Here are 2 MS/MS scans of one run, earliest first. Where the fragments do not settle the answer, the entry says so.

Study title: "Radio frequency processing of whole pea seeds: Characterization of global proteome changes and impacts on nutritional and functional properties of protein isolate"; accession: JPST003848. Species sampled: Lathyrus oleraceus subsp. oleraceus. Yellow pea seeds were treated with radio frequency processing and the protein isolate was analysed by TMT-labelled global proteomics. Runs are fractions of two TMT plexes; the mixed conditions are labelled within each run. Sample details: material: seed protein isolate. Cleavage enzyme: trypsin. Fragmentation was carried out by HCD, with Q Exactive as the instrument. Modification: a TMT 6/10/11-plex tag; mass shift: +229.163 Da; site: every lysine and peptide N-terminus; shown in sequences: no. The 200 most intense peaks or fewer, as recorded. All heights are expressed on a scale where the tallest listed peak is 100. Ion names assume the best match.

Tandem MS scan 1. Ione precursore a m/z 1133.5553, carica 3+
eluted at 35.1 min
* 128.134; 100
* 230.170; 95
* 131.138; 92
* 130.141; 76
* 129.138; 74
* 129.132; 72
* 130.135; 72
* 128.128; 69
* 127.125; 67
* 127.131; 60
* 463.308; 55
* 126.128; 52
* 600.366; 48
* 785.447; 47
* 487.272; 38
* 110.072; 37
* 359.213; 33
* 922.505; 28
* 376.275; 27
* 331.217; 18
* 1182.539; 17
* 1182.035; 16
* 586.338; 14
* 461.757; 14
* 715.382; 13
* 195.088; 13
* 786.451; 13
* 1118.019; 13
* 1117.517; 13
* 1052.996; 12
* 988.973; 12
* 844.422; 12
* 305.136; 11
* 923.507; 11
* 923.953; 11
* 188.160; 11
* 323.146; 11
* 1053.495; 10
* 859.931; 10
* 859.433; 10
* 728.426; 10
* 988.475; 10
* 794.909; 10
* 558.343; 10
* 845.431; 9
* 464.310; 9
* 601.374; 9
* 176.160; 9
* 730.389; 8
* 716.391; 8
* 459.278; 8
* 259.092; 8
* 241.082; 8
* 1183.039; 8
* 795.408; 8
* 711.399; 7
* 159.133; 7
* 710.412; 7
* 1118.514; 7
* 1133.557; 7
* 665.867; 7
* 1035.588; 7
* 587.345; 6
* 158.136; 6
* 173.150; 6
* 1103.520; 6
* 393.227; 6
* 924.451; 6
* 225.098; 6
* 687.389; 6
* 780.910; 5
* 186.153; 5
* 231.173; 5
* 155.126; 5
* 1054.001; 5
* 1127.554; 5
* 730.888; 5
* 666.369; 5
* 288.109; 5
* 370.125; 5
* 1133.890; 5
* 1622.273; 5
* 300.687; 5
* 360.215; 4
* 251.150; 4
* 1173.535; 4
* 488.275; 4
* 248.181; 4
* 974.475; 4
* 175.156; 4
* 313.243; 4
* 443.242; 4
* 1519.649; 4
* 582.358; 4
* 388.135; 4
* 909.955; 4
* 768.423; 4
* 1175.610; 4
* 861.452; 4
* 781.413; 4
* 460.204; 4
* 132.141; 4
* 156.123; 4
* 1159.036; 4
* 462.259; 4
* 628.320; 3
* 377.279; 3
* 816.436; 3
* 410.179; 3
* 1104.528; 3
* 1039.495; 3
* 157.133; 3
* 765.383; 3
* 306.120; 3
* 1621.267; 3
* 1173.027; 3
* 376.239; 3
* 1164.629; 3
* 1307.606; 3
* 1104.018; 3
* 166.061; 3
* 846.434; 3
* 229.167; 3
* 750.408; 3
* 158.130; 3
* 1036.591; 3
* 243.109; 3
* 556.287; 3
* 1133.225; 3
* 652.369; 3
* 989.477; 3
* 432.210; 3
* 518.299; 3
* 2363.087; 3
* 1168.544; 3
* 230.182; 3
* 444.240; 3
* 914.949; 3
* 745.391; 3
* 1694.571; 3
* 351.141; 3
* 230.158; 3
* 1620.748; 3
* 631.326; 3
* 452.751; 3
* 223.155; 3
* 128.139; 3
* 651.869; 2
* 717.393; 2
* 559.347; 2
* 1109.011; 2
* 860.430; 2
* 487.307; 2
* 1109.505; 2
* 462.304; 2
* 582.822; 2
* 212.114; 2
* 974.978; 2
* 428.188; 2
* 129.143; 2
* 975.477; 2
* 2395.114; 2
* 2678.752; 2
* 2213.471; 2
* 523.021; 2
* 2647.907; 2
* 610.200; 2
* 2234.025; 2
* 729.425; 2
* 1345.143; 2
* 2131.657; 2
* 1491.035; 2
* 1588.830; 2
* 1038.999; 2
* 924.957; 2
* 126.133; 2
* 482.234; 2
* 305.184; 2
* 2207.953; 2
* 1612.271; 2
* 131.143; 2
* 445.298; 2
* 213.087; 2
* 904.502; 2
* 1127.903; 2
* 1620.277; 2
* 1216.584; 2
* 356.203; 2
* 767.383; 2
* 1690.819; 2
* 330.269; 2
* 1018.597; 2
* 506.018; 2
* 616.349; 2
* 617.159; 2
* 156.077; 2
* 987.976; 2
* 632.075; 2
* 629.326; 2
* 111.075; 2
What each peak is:
ion	m/z
y1	376.28
y2	463.31
y3	600.37
y3++	300.69
y4	728.43
y5	785.45
y5++	393.23
y6	922.51
y6++	461.76
y7	1035.59
y7++	518.30
y8	1164.63
y8++	582.82
b1	359.21
b2	487.27
b3	586.34
b4	715.38
b5	844.42
b7++	665.87
b8++	730.39
b9++	794.91
b10++	859.43
b11++	923.95
b12++	988.48
b13++	1053.00
b14	2234.03
b14++	1117.52
b15	2363.09
b15++	1182.04
y2-H2O	445.30
y2-H2O++	223.16
y3-H2O	582.36
y4-H2O	710.41
y4-NH3	711.40
y4-NH3++	356.20
y5-NH3	768.42
y6-H2O	904.50
y6-H2O++	452.75
y11-H2O++	767.38
b11-H2O++	914.95
b14-NH3++	1109.01
b15-H2O++	1173.03
a1	331.22
a2	459.28
a3	558.34
a4	687.39
parent-NH3+++	1127.55
parent+++	1133.23
internal HG	195.09
internal HS	225.10
internal EE-H2O	241.08
internal IH	251.15
internal EE	259.09
internal HGQ	323.15
internal EEE-H2O	370.13
internal EEE	388.14
internal GQHS	410.18
internal HGQH	460.20
internal EK	487.31
internal EEK	616.35
internal EEKE	745.39
imm. H	110.07
intact tag	230.17
tag reporter	126.13
tag reporter	126.13
tag reporter	127.13
tag reporter	127.13
tag reporter	128.13
tag reporter	128.13
tag reporter	128.14
tag reporter	129.13
tag reporter	129.14
tag reporter	129.14
tag reporter	130.14
tag reporter	130.14
tag reporter	131.14
tag reporter	131.14
imm. H 13C	111.08
tag reporter 13C	132.14
intact tag 13C	231.17
b1 13C	360.22
y1 13C	377.28
y6++ 13C	462.26
y2 13C	464.31
b2 13C	488.28
a3 13C	559.35
b3 13C	587.35
y3 13C	601.37
b7++ 13C	666.37
b4 13C	716.39
b4 13C2	717.39
y4 13C	729.43
b8++ 13C	730.89
y5 13C	786.45
b9++ 13C	795.41
b5 13C	845.43
b5 13C2	846.43
b10++ 13C	859.93
b10++ 13C2	860.43
y6 13C	923.51
b11++ 13C	924.45
b11++ 13C2	924.96
b12++ 13C	988.97
b12++ 13C2	989.48
y7 13C	1036.59
b13++ 13C	1053.50
b13++ 13C2	1054.00
b14-NH3++ 13C	1109.51
b14++ 13C	1118.02
b14++ 13C2	1118.51
parent+++ 13C	1133.56
parent+++ 13C2	1133.89
b15-H2O++ 13C	1173.54
b15++ 13C	1182.54
b15++ 13C2	1183.04
Proposed sequence: EQVEEKEEEEEEEEEIHGQHSK at M+1
Confidence: 99%
Modifications: only the fixed ones | Order not fixed by the main ion series: K6-E7

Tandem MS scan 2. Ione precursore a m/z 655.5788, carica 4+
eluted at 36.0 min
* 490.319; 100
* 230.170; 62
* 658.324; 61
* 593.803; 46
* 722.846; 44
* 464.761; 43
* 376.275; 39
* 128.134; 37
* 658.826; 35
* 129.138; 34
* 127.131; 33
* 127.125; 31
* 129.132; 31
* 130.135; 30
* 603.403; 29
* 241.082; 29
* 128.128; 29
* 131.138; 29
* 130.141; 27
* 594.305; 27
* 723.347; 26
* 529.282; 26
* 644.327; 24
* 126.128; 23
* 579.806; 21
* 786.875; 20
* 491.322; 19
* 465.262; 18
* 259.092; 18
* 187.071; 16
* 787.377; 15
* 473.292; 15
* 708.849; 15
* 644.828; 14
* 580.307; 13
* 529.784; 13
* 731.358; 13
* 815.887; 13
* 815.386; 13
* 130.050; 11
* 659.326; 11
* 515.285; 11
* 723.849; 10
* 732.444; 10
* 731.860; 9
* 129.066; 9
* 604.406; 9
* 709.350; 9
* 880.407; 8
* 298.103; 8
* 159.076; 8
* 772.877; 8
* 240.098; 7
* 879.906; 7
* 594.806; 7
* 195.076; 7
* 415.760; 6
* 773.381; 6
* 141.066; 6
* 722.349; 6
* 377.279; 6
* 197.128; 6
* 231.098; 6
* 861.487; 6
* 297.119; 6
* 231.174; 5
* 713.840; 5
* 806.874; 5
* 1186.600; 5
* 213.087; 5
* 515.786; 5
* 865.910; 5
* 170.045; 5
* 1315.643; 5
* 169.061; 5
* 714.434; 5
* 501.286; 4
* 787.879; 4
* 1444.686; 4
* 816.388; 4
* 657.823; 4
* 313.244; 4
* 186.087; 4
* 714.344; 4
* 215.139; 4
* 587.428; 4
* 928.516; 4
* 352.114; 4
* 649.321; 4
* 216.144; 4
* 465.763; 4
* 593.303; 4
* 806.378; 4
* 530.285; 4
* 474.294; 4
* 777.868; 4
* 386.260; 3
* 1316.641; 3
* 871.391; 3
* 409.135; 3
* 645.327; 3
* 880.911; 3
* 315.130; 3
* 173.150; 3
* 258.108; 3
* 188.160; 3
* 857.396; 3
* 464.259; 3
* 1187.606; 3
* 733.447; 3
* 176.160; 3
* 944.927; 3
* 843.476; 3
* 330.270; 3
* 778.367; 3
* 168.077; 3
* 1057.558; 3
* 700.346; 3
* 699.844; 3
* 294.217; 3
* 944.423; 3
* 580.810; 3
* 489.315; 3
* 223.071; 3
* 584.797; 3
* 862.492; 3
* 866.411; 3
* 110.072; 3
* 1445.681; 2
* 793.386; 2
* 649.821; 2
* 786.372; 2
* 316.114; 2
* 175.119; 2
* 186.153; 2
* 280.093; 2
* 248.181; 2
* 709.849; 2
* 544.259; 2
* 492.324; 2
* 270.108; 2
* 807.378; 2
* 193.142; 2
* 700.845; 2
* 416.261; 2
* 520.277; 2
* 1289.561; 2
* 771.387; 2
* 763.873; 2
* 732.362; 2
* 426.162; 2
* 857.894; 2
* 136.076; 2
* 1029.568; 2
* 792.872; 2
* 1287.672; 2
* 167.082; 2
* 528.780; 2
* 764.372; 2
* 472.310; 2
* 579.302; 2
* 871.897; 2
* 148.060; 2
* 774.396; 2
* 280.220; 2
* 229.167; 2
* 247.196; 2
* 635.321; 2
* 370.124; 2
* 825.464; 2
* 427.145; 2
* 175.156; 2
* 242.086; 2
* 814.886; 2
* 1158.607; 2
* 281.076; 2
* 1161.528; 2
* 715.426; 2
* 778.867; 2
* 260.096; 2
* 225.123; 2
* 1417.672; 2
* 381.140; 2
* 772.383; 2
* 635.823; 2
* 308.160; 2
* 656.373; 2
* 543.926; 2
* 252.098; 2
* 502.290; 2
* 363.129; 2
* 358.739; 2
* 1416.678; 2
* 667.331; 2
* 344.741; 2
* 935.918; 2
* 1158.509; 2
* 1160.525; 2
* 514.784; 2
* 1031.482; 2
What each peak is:
ion	m/z
y1	376.28
y2	490.32
y3	603.40
y4	732.44
y5	861.49
b1	587.43
b1++	294.22
b2++	358.74
b4	928.52
b4++	464.76
b5	1057.56
b5++	529.28
b6	1186.60
b6++	593.80
b7	1315.64
b7++	658.32
b8	1444.69
b8++	722.85
b9++	786.88
b10++	815.39
b11++	879.91
b12++	944.42
y2-H2O	472.31
y2-NH3	473.29
y4-H2O	714.43
y5-H2O	843.48
y8-H2O++	579.30
y10-NH3	1416.68
b5-H2O++	520.28
b6-H2O++	584.80
b7-H2O++	649.32
b8-H2O++	713.84
b9-H2O++	777.87
b10-H2O++	806.38
b10-NH3++	806.87
b11-NH3++	871.39
b12-NH3++	935.92
a5	1029.57
a6	1158.61
internal GE-CO	159.08
internal GE-H2O	169.06
internal QG	186.09
internal GE	187.07
internal EE-CO	231.10
internal EQ-H2O	240.10
internal EE-H2O	241.08
internal EQ	258.11
internal EE	259.09
internal EQG-H2O	297.12
internal GEE-H2O	298.10
internal EQG	315.13
internal GEE	316.11
intact tag	230.17
tag reporter	126.13
tag reporter	127.13
tag reporter	127.13
tag reporter	128.13
tag reporter	128.13
tag reporter	129.13
tag reporter	129.14
tag reporter	130.14
tag reporter	130.14
tag reporter	131.14
intact tag 13C	231.17
internal EE-H2O 13C	242.09
internal EE 13C	260.10
y1 13C	377.28
b4++ 13C	465.26
b4++ 13C2	465.76
y2-NH3 13C	474.29
y2 13C	491.32
y2 13C2	492.32
b5++ 13C	529.78
b5++ 13C2	530.29
b6++ 13C	594.31
b6++ 13C2	594.81
y3 13C	604.41
b7-H2O++ 13C	649.82
b7++ 13C	658.83
b7++ 13C2	659.33
b8-H2O++ 13C	714.34
b8++ 13C	723.35
b8++ 13C2	723.85
y4 13C	733.45
b9-H2O++ 13C	778.37
b9-H2O++ 13C2	778.87
b9++ 13C	787.38
b9++ 13C2	787.88
b10-NH3++ 13C	807.38
b10++ 13C	815.89
b10++ 13C2	816.39
y5 13C	862.49
b11-NH3++ 13C	871.90
b11++ 13C	880.41
b11++ 13C2	880.91
b12++ 13C	944.93
b6 13C	1187.61
b7 13C	1316.64
y10-NH3 13C	1417.67
b8 13C	1445.68
Proposed sequence: KED[Dehydrated]DEEEEQGEEEINK
Confidence: 35%
Not ruled out: KEDD[Dehydrated]EEEEQGEEEINK 35%; KE[Dehydrated]DDEEEEQGEEEINK 15%
The site of the modification is ambiguous.